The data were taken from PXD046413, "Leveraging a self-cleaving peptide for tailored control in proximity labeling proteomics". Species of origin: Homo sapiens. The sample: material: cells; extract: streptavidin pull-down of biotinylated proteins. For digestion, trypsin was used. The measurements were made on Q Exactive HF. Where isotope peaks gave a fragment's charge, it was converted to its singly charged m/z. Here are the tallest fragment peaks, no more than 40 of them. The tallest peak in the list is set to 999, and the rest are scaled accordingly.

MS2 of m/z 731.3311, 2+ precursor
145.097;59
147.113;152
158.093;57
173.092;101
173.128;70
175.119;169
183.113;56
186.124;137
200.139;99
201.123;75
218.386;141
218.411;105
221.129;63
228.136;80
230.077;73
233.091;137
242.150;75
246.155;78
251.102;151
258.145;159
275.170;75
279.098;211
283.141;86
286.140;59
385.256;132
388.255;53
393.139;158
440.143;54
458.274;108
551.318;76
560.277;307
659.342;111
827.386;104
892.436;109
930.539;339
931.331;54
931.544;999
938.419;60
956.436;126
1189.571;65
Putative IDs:
1. YDNLEM(+15.99)EYLQK (confidence 99%)
Modifications: oxidation on M6
Theoretical neutral mass: 1460.6493 Da
Error: -1.2 ppm
Bond coverage: 8 of 10
Protein match: Nuclear pore complex protein Nup133 (NUP133, Q8WUM0)
Position in protein: 832-842
Taxon: Homo sapiens
Annotated peaks:
m/z 147.113: y1
m/z 275.170: y2
m/z 388.255: y3
m/z 551.318: y4
m/z 827.386: y6
m/z 956.436: y7
m/z 279.098: b2
m/z 393.139: b3
m/z 258.145: y2-NH3
m/z 892.436: y7-CH4SO
m/z 938.419: y7-H2O
m/z 251.102: a2